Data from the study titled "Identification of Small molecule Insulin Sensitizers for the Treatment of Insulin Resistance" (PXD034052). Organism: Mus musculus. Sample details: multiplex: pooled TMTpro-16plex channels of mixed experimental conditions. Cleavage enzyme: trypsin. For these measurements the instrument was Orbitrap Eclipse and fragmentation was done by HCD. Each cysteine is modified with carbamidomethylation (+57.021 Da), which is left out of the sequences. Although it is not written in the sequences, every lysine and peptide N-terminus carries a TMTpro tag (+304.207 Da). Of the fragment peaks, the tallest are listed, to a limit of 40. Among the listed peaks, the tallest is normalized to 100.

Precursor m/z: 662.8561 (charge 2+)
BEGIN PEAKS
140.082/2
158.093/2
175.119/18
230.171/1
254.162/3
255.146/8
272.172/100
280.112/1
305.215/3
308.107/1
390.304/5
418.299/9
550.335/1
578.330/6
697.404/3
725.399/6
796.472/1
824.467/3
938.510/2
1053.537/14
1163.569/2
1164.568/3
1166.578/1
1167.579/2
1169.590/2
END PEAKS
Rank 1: ICFVNDPR
Confidence in the match: 99%
Alternative assignments: none in contention
Theoretical neutral mass: 1323.6930 Da; Mass error: +3.5 ppm; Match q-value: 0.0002; Protein: Bleomycin hydrolase (Blmh, Q8R016); Location: 268-275; Taxon: Mus musculus; Measured neutral mass: 1323.698 Da
Matched peaks: 175.12 -> y(1), 272.17 -> y(2), 418.30 -> b(1), 578.33 -> b(2), 725.40 -> b(3), 824.47 -> b(4), 938.51 -> b(5), 1053.54 -> b(6), 158.09 -> y(1)-NH3, 254.16 -> y(2)-H2O, 255.15 -> y(2)-NH3, 390.30 -> a(1), 550.34 -> a(2), 697.40 -> a(3), 796.47 -> a(4), 280.11 -> int(CF-CO), 308.11 -> int(CF), 305.22 -> tag ion